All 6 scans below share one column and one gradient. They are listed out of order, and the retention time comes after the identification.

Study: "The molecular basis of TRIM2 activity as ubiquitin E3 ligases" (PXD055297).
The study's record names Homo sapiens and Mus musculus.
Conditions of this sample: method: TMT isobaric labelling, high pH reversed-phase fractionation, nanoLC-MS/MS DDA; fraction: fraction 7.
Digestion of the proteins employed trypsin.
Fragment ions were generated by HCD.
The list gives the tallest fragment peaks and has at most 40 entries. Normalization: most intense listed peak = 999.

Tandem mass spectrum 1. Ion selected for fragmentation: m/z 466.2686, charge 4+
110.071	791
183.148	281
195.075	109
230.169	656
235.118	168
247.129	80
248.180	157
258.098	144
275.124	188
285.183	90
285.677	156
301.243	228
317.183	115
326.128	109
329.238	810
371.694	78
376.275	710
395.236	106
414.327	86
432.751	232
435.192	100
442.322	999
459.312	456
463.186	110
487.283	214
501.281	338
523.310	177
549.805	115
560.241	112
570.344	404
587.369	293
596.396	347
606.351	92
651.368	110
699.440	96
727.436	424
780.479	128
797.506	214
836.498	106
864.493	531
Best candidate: (+229.16)-VLPGMHHPIQM(+15.99)K(+229.16), 0.99
What each peak is: 110.071: Imm-H; 230.169: cleaved tag; 235.118: HP internal; 247.129: HH-CO internal; 275.124: HH internal; 301.243: a1; 326.128: GMH internal; 329.238: b1; 376.275: y1; 414.327: a2; 432.751: b6 2+; 442.322: b2; 459.312: y2-CH4SO; 463.186: GMHH internal; 501.281: b7 2+; 523.310: y2; 549.805: b8 2+; 560.241: PGMHH internal; 587.369: y3-CH4SO; 596.396: b4; 606.351: b9 2+; 651.368: y3; 699.440: a5; 727.436: b5; 797.506: y5-CH4SO; 836.498: a6; 864.493: b6
Recorded at 40.8 min

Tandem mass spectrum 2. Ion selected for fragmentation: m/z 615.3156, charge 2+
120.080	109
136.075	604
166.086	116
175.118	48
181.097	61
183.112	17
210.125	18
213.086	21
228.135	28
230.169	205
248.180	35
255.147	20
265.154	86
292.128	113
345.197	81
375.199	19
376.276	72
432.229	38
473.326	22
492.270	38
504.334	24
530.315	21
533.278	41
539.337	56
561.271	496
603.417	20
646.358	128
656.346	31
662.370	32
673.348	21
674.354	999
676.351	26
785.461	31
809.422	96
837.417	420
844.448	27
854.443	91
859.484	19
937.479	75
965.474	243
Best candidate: (+229.16)-DSELYQVF, 0.99
What each peak is: 120.080: Imm-F; 136.075: Imm-Y; 166.086: y1; 228.135: QV internal; 230.169: cleaved tag; 265.154: y2; 292.128: YQ internal; 345.197: b1; 375.199: y3-H2O; 432.229: b2; 533.278: a3; 561.271: b3; 646.358: a4; 656.346: b4-H2O; 674.354: b4; 809.422: a5; 837.417: b5; 937.479: a6; 965.474: b6
Recorded at 80.1 min

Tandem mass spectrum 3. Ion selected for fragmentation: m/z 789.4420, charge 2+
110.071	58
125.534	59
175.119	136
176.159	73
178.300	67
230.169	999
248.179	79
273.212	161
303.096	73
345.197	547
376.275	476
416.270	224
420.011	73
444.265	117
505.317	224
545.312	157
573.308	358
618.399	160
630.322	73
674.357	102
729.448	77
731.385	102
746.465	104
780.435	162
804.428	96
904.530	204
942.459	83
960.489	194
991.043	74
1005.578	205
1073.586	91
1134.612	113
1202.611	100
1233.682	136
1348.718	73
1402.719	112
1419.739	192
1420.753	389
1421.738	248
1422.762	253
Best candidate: (+229.16)-DVETGTQLEK(+229.16), 0.99
What each peak is: 230.169: cleaved tag; 345.197: b1; 376.275: y1; 416.270: a2; 444.265: b2; 505.317: y2; 545.312: a3; 573.308: b3; 618.399: y3; 674.357: b4; 731.385: b5; 746.465: y4; 780.435: precursor-H2O 2+; 904.530: y6; 942.459: b7-H2O; 960.489: b7; 1005.578: y7; 1134.612: y8; 1202.611: b9; 1233.682: y9
Recorded at 41.6 min

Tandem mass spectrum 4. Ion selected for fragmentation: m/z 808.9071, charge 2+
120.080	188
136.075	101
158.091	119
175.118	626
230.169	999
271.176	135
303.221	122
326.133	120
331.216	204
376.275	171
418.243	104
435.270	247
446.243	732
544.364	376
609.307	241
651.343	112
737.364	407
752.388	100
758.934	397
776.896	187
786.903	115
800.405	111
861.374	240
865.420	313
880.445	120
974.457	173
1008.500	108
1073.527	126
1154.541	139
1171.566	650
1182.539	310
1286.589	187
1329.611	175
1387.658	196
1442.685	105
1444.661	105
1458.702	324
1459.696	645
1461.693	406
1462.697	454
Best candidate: (+229.16)-TDYQQTSEFIR, 0.99
What each peak is: 120.080: Imm-F; 136.075: Imm-Y; 158.091: y1-NH3; 175.118: y1; 230.169: cleaved tag; 271.176: y2-NH3; 303.221: a1; 331.216: b1; 418.243: a2; 435.270: y3; 446.243: b2; 609.307: b3; 651.343: y5; 737.364: b4; 752.388: y6; 865.420: b5; 880.445: y7; 1008.500: y8; 1154.541: y9-NH3; 1171.566: y9; 1182.539: b8; 1286.589: y10; 1329.611: b9; 1442.685: b10
Recorded at 48.0 min

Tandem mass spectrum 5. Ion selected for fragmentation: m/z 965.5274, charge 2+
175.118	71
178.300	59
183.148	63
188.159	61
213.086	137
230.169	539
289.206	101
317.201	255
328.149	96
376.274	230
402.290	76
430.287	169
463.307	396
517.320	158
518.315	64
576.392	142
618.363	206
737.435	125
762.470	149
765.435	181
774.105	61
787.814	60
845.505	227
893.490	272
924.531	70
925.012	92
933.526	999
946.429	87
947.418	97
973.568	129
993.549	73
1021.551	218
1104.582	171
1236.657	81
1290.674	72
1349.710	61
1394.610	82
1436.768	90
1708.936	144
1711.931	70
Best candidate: (+229.16)-SLSTFQQM(+15.99)WISK(+229.16), 0.99
What each peak is: 230.169: cleaved tag; 289.206: a1; 317.201: b1; 376.274: y1; 402.290: a2; 430.287: b2; 463.307: y2; 517.320: b3; 576.392: y3; 618.363: b4; 737.435: a5; 762.470: y4; 765.435: b5; 845.505: y5-CH4SO; 893.490: b6; 933.526: precursor-CH4SO 2+; 973.568: y6-CH4SO; 993.549: a7; 1021.551: b7; 1104.582: b8-CH4SO; 1436.768: y10-CH4SO
Recorded at 77.9 min

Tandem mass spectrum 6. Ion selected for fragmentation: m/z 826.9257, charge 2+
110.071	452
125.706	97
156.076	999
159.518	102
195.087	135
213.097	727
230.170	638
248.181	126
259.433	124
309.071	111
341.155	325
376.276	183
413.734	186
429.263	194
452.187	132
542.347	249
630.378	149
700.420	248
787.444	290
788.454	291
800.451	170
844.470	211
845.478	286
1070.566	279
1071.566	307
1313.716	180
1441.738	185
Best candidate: (+229.16)-AGAISASGPELEGAGH, 0.99
What each peak is: 110.071: Imm-H; 156.076: y1; 195.087: y2-H2O; 213.097: y2; 230.170: cleaved tag; 341.155: y4; 429.263: b3; 452.187: y5-H2O; 542.347: b4; 700.420: b6; 787.444: b7; 788.454: b7 isotope; 844.470: b8; 1070.566: b10; 1071.566: b10 isotope
Recorded at 44.1 min